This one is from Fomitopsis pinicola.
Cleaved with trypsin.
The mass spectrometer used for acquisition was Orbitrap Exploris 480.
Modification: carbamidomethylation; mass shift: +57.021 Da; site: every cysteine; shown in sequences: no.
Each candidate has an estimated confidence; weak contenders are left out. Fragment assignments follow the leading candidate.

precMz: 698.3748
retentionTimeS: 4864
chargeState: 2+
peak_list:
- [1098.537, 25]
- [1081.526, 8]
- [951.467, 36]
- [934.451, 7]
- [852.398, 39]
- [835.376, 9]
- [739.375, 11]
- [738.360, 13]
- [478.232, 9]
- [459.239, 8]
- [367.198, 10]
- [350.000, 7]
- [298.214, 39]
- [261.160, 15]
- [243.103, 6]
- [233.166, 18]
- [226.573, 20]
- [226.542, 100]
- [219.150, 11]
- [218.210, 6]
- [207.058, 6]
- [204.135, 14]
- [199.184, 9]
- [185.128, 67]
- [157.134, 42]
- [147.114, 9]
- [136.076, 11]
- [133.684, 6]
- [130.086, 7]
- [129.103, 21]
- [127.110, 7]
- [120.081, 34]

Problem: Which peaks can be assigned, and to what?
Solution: y1 at 147.114, y2 at 204.135, y3 at 367.198, y6 at 738.360, y7 at 852.398, y8 at 951.467, y9 at 1098.537, b2 at 185.128, b3 at 298.214, y1-H2O at 129.103, y1-NH3 at 130.086, y4-NH3 at 478.232, y7-NH3 at 835.376, y8-NH3 at 934.451, y9-NH3 at 1081.526, a2 at 157.134, internal LF-CO at 233.166, internal LF at 261.160, F immonium at 120.081, Y immonium at 136.076

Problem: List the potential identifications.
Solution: ALLFVNGWQYGK
Confidence in the match: 0.99

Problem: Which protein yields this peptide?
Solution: beta-galactosidase (FOMPIDRAFT_1152995, S8EYH2, Fomitopsis schrenkii), residues 934 to 945.

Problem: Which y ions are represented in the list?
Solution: y1, y2, y3, y6, y7, y8 and y9.

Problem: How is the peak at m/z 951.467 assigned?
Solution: The peak at m/z 951.467 belongs to y8, i.e. the last 8 residues (VNGWQYGK), charge 1+.

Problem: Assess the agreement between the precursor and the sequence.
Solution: The expected m/z is 698.3746, making the error +0.3 ppm.